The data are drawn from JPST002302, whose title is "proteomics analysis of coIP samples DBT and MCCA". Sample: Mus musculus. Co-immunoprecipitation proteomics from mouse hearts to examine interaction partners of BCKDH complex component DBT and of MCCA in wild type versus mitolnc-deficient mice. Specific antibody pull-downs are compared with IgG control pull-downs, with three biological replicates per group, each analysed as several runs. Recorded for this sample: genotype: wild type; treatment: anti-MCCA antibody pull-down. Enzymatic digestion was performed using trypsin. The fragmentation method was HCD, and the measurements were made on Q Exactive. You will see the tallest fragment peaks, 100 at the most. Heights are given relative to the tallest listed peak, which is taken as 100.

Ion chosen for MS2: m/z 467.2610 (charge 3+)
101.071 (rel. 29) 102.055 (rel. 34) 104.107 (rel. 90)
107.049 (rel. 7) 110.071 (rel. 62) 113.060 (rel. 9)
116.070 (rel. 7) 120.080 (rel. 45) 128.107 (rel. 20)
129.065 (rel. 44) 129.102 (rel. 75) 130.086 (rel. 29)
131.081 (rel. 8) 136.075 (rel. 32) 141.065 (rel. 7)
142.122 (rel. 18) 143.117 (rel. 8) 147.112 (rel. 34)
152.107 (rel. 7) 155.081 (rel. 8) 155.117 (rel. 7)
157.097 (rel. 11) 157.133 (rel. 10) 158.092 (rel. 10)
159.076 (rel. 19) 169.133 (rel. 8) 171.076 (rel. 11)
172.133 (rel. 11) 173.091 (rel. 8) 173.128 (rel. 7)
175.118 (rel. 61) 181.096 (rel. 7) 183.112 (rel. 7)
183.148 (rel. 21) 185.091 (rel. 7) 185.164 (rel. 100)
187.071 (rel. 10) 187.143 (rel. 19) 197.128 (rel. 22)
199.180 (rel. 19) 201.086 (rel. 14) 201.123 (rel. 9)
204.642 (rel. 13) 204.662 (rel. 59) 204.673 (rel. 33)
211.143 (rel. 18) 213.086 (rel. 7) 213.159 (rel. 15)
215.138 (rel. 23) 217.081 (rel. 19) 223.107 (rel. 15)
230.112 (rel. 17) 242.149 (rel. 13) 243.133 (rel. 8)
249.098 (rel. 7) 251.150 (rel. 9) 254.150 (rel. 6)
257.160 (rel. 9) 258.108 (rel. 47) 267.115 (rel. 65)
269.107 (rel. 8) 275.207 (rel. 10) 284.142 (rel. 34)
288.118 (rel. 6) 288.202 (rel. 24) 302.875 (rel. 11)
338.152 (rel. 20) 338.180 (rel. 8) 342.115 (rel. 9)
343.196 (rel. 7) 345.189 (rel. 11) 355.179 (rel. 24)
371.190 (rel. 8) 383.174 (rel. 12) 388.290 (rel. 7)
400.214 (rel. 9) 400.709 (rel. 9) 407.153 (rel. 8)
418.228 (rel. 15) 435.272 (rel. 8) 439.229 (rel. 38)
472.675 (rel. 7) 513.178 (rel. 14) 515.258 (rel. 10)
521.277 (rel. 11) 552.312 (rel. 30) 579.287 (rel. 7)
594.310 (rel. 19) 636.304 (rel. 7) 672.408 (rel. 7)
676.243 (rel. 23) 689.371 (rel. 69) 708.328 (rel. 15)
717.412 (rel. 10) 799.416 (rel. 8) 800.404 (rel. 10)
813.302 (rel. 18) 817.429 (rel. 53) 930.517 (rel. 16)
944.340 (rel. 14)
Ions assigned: 185.164 is a2, 689.371 is y5, 110.071 is imm H, 175.118 is y1, 817.429 is y6, 258.108 is internal GAE, 439.229 is y3, 102.055 is imm E, 136.075 is imm Y, 552.312 is y4, 101.071 is imm Q, 594.310 is y10^2, 930.517 is y7, 213.159 is b2, 345.189 is y5^2, 521.277 is y8-18^2, 158.092 is y1-17, 515.258 is internal HITY, 800.404 is y6-17, 400.214 is y6-18^2, 400.709 is y6-17^2, 371.190 is internal EIQ, 799.416 is y6-18, 338.180 is y2
Best candidate: IVGAEIQHITYR
Estimated confidence: 99%
Other possibilities: nothing close
Modified residues: none; Monoisotopic mass: 1398.7619 Da; Explained intensity: 35%; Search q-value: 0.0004; Protein: Peroxidasin homolog (Pxdn, Q3UQ28); Protein positions: 1018-1029; Neutral mass: 1398.761 Da